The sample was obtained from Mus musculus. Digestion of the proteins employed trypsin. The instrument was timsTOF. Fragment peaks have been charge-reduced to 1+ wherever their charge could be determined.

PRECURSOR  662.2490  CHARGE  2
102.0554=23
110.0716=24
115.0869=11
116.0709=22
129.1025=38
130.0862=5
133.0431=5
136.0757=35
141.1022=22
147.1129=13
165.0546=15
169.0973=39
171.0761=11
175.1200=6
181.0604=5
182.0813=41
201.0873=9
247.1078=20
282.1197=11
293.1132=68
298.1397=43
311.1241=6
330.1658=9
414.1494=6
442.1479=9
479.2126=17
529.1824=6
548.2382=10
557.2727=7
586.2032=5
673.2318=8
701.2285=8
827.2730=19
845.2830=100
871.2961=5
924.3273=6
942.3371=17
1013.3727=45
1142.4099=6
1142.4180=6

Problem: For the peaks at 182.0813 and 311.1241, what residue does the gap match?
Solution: The peaks are 129.0428 apart, matching glutamate (E) with residue mass 129.0426.

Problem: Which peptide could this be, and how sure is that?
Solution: GSHC(+57.02)SGSGDPAEY (prob. 99%)

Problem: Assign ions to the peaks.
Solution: 845.28 b9, 293.11 y2-H2O, 1013.37 b11, 298.14 internal PAE, 182.08 y1, 169.10 internal PA, 136.08 immonium Y, 110.07 immonium H, 102.06 immonium E, 141.10 internal PA-CO, 827.27 b9-H2O, 942.34 b10, 479.21 y4, 282.12 b3, 442.15 b4, 201.09 internal AE, 673.23 b7, 924.33 b10-H2O, 311.12 y2, 1142.42 b12, 529.18 b5, 586.20 b6, 133.04 immonium C(cam)

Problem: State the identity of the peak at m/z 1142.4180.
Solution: The peak at m/z 1142.4180 is assigned to b12, which represents the first 12 residues (GSHCSGSGDPAE), charge 1+.

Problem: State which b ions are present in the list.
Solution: b3, b4, b5, b6, b7, b9, b10, b11 and b12.

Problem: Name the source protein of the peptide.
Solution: Prelamin-A/C (Lmna, P48678), residues 569 to 581; number of other genes with the same peptide: 1.